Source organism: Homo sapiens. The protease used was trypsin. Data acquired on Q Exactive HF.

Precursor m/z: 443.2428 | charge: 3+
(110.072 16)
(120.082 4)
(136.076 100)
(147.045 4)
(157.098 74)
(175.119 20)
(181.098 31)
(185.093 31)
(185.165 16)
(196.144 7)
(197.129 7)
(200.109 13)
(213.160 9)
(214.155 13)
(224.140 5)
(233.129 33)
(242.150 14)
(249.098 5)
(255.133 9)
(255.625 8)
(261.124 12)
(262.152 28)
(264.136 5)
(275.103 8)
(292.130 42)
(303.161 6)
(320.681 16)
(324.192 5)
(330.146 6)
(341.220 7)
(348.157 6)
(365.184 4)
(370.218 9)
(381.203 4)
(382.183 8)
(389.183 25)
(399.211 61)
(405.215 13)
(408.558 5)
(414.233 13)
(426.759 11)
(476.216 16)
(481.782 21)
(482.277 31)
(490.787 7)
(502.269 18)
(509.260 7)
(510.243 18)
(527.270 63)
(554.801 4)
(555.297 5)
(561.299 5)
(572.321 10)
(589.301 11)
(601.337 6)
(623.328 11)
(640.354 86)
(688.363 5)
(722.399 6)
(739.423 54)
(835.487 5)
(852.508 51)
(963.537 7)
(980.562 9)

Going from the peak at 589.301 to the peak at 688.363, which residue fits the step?
The spacing of 99.062 matches valine (V), whose residue mass is 99.068.

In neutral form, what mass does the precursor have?
1326.707 Da, found by subtracting 1.00728 from the m/z and multiplying the difference by 3.

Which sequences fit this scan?
SPYQLVLQHSR
Assignment confidence: 99%
Alternative assignments: none close

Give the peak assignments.
175.119	y1
262.152	y2
399.211	y3
200.109	y3(2+)
527.270	y4
264.136	y4(2+)
640.354	y5
320.681	y5(2+)
739.423	y6
370.218	y6(2+)
852.508	y7
426.759	y7(2+)
980.562	y8
490.787	y8(2+)
572.321	y9(2+)
414.233	y10(3+)
185.093	b2
348.157	b3
476.216	b4
589.301	b5
688.363	b6
381.203	y3-H2O
382.183	y3-NH3
509.260	y4-H2O
510.243	y4-NH3
255.133	y4-H2O(2+)
255.625	y4-NH3(2+)
623.328	y5-NH3
722.399	y6-NH3
835.487	y7-NH3
963.537	y8-NH3
481.782	y8-H2O(2+)
482.277	y8-NH3(2+)
330.146	b3-H2O
157.098	a2
185.165	int LV-CO
213.160	int LV
214.155	int QL-CO
233.129	int PY-CO
242.150	int QL
261.124	int PY
292.130	int YQ
341.220	int QLV
389.183	int PYQ
405.215	int YQL
502.269	int PYQL
601.337	int PYQLV
110.072	imm. H
136.076	imm. Y